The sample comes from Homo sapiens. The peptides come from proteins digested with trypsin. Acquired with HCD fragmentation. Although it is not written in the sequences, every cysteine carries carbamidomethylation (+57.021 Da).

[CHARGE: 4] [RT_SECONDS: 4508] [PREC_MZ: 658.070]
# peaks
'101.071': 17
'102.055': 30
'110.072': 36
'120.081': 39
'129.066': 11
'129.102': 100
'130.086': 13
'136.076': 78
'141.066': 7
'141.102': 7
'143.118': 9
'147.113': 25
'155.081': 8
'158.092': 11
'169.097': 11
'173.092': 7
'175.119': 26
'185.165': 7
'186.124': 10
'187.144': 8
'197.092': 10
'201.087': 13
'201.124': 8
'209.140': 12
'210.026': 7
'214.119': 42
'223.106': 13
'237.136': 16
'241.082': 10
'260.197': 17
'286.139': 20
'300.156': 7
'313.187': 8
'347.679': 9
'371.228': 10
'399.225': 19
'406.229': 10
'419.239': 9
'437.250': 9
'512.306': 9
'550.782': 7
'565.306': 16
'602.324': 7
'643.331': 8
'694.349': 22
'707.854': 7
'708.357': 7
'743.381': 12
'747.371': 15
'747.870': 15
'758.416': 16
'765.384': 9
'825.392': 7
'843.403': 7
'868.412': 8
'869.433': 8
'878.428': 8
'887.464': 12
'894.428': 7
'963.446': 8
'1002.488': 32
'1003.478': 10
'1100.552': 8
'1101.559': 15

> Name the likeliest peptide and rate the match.
HVSIQEAESYAESVGAKHYHTSAK
Probability correct: 0.99
Not ruled out: none

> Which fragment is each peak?
- immonium Q, 101.071
- immonium E, 102.055
- immonium H, 110.072
- y1-H2O, 129.102
- y1-NH3, 130.086
- immonium Y, 136.076
- y1, 147.113
- y2-NH3, 201.124
- a2, 209.140
- b2, 237.136
- b6²⁺, 347.679
- y4, 406.229
- b4-H2O, 419.239
- b4, 437.250
- b5, 565.306
- y12²⁺, 643.331
- b6, 694.349
- y13²⁺, 707.854
- y13²⁺+i, 708.357
- y14²⁺, 743.381
- b7-H2O, 747.371
- b7, 765.384
- y7-H2O, 825.392
- y7, 843.403
- y16²⁺, 868.412
- b8, 894.428
- b9-H2O, 963.446

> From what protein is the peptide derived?
Ras-related protein Rab-21 (RAB21, Q9UL25), residues 141 to 164.

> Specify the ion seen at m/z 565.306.
The peak at m/z 565.306 comes from b5, that is, the first 5 residues (HVSIQ), charge 1+.